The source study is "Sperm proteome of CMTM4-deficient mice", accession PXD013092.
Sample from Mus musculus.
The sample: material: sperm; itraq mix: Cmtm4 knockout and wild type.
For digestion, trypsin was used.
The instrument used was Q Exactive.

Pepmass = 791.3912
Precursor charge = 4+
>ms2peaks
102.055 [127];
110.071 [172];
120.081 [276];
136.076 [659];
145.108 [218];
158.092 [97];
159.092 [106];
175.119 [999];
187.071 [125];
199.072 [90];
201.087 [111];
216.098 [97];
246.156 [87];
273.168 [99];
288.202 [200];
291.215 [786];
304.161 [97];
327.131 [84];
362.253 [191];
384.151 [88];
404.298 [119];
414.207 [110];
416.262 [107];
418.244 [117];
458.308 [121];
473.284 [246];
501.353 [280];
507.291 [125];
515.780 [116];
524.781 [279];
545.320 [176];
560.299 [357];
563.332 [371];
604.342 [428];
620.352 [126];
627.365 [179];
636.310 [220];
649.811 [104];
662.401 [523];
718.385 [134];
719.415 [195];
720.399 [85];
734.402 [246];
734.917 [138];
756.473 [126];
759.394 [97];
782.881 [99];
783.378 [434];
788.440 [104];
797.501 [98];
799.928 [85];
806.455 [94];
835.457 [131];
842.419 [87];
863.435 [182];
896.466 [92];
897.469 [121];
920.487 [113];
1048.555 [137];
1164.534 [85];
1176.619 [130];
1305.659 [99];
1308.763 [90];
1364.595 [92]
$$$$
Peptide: [iTRAQ4plex]-TLNFNEEGDAEEAMVDNWRPAQPLK[iTRAQ4plex] (prob. 0.99)
PTMs: an iTRAQ 4-plex tag on the N-terminus and an iTRAQ 4-plex tag on K25
Theoretical neutral mass: 3161.5331 Da
Matched intensity: 30%
Fragment assignments: 291.215 y1, 404.298 y2, 501.353 y3, 797.501 y6, 627.365 y9^2, 799.928 y12^2, 835.457 y13^2, 246.156 b1, 473.284 b3, 620.352 b4, 734.402 b5, 863.435 b6, 1164.534 b9, 1364.595 b11, 507.291 int PAQPL, 102.055 immonium E, 120.081 immonium F, 159.092 immonium W, 145.108 cleaved tag